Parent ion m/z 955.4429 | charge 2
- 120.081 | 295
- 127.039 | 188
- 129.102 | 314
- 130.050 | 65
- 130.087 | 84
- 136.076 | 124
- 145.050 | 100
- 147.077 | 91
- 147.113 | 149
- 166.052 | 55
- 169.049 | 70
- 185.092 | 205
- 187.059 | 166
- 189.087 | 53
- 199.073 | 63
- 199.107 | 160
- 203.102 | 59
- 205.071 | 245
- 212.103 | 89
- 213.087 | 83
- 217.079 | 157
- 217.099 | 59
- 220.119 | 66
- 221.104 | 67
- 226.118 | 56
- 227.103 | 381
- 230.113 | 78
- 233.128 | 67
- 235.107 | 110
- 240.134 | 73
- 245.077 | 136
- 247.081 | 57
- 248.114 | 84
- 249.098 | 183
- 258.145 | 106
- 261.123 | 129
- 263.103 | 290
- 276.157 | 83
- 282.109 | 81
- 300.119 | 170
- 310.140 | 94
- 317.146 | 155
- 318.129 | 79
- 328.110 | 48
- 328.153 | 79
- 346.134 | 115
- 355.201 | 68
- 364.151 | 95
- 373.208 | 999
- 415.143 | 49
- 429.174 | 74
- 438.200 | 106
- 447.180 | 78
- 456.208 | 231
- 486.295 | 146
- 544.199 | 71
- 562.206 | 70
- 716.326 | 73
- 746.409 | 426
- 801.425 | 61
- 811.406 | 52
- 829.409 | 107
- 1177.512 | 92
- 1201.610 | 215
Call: FDTTDEPETQPYLPEK, probability 99%
Monoisotopic mass: 1908.8629 Da; Error: +4.4 ppm; Explained intensity: 49%; Bonds covered: 8 of 15; Precursor neutral mass: 1908.871 Da; Termini: one end was not made by the enzyme
Labelled peaks: y(3) (373.208); y(6) (746.409); y(1)-H2O (129.102); immonium F (120.081); b(2) (263.103); int(PETQ) (456.208); y(10) (1201.610); int(DTT-H2O) (300.119); y(1) (147.113); y(4) (486.295); immonium Y (136.076); a(2) (235.107); y(2)-H2O (258.145); b(3) (364.151); int(PET-H2O) (310.140); y(1)-NH3 (130.087); y(2) (276.157); int(DTT) (318.129); int(PET) (328.153); int(PETQPY) (716.326); y(3)-H2O (355.201)

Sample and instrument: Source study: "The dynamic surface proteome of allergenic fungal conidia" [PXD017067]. Conditions of this sample: organism: Alternaria alternata; material: resting conidia. Enzyme: trypsin. The instrument used was Q Exactive.